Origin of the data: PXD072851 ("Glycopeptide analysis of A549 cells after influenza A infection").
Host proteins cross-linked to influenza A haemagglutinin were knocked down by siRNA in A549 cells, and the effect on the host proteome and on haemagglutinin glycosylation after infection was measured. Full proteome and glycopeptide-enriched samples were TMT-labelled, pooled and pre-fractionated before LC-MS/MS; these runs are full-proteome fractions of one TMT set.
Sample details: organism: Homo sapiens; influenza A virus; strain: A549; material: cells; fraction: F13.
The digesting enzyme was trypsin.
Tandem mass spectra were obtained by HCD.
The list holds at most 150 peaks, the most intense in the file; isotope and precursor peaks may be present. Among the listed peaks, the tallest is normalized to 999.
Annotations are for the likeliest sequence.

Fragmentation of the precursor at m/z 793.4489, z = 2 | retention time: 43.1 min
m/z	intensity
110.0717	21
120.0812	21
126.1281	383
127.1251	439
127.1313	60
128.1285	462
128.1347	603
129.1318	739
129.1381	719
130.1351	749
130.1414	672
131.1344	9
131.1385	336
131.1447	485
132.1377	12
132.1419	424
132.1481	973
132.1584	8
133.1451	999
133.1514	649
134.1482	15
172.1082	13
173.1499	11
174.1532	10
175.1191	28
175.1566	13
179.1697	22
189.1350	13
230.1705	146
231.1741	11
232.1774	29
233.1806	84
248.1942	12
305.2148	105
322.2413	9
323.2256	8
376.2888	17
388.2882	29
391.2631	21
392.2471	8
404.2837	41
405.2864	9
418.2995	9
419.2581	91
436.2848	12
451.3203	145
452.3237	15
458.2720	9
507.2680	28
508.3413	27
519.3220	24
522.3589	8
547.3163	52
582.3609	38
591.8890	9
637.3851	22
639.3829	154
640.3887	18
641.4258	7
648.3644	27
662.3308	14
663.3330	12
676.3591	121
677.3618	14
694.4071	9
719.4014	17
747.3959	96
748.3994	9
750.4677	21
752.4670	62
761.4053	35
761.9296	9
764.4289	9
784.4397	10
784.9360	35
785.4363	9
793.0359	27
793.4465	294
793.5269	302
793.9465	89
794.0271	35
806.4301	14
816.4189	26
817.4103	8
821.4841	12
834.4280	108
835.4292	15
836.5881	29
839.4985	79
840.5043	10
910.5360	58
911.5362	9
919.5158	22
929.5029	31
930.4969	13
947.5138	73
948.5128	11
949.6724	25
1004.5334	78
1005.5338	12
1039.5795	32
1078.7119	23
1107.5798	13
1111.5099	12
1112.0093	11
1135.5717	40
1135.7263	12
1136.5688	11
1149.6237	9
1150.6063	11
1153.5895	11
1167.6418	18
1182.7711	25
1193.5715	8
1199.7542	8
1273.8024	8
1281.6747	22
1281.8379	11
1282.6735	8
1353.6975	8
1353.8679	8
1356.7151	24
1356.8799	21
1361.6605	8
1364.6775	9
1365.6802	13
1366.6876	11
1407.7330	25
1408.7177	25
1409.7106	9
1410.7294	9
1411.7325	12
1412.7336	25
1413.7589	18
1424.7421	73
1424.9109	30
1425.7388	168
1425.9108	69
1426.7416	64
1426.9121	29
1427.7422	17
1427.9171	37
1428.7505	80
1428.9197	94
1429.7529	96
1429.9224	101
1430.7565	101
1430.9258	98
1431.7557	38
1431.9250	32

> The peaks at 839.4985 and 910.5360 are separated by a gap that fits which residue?
Gap of 71.0375 observed, consistent with residue mass 71.0371 for alanine (A).

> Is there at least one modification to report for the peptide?
Yes, it carries a TMTpro tag on the N-terminus and a TMTpro tag on K9.

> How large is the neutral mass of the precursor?
Neutral mass = 2 × (m/z − 1.00728) = 1584.883 Da.

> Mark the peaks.
mz,ion
451.3203,y1 +K(+304.21)
582.3609,y2 +M
639.3829,y3 +G
752.4670,y4 +L
839.4985,y5 +S
910.5360,y6 +A
1039.5795,y7 +E
1167.6418,y8 +Q
419.2581,b1 +(+304.21)-N
547.3163,b2 +Q
676.3591,b3 +E
747.3959,b4 +A
834.4280,b5 +S
947.5138,b6 +L
1004.5334,b7 +G
1135.5717,b8 +M
821.4841,y5-H2O
1149.6237,y8-H2O
1150.6063,y8-NH3
816.4189,b5-H2O
929.5029,b6-H2O
391.2631,a1
519.3220,a2
648.3644,a3
719.4014,a4
806.4301,a5
919.5158,a6
1107.5798,a8
784.4397,p-H2O²⁺
784.9360,p-NH3²⁺
793.4465,p²⁺
305.2148,cleaved tag
126.1281,reporter
127.1251,reporter
127.1313,reporter
128.1285,reporter
128.1347,reporter
129.1318,reporter
129.1381,reporter
130.1351,reporter
130.1414,reporter
131.1344,reporter
131.1385,reporter
131.1447,reporter
132.1377,reporter
132.1419,reporter
132.1481,reporter
133.1451,reporter
133.1514,reporter
134.1482,reporter
452.3237,y1 13C
640.3887,y3 13C
677.3618,b3 13C
748.3994,b4 13C
785.4363,p-NH3²⁺ 13C
793.9465,p²⁺ 13C
835.4292,b5 13C
840.5043,y5 13C
911.5362,y6 13C
948.5128,b6 13C
1005.5338,b7 13C
1136.5688,b8 13C

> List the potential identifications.
(+304.21)-NQEASLGMK(+304.21), 99%

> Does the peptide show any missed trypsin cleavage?
No, none.

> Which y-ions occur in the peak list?
y1, y2, y3, y4, y5, y6, y7 and y8.